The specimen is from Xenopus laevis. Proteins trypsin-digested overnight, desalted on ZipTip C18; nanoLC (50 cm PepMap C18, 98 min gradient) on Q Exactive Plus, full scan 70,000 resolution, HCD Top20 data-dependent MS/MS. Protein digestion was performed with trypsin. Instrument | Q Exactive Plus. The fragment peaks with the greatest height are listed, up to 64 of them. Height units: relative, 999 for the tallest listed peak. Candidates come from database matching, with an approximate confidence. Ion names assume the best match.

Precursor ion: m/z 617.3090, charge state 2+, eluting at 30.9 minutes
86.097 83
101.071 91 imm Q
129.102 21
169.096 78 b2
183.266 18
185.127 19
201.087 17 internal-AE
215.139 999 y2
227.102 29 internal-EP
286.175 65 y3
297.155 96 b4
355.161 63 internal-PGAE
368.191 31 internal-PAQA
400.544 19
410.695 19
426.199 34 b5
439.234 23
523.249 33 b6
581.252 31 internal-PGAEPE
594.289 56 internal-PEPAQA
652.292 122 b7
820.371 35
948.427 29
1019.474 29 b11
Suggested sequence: APGAEPEPAQAPV
Probability: 99%
Elemental formula: C54H84N14O19
Calculated monoisotopic mass: 1232.6037 Da
Bonds covered: 7 of 12
Observed mass: 1232.603 Da
Cleavage: one end was not made by the enzyme
Residues the ladder does not order: A1-P2, G3-A4, P8-Q10, P12-V13